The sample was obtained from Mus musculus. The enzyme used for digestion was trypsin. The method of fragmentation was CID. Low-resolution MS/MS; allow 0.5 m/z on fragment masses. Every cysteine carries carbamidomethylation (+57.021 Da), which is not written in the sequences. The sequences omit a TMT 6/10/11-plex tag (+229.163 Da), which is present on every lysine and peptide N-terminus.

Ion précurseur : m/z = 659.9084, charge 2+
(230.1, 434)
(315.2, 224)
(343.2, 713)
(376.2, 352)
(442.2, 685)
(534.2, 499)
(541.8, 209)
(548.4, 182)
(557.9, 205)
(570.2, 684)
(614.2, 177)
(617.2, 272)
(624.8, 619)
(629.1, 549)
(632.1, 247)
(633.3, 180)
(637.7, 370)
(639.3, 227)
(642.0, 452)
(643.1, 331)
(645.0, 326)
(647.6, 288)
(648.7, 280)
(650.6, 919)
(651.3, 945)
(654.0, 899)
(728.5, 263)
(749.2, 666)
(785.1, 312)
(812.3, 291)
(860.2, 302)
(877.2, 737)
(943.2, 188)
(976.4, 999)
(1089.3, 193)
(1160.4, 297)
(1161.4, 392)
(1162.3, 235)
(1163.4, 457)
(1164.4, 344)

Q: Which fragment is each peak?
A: y7 (976.4), precursor-H2O^2 (650.6), y6 (877.2), b1 (343.2), b2 (442.2), b3 (570.2), y5 (749.2), y3 (534.2), y1 (376.2), b5 (785.1), b4-H2O (639.3), a1 (315.2), b7 (943.2)

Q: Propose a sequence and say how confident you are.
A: LVQSQGTK
ID confidence: 0.98

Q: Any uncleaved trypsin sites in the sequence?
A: The peptide contains none.

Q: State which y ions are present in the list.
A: y1, y3, y5, y6 and y7.

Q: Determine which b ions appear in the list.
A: b1, b2, b3, b5 and b7.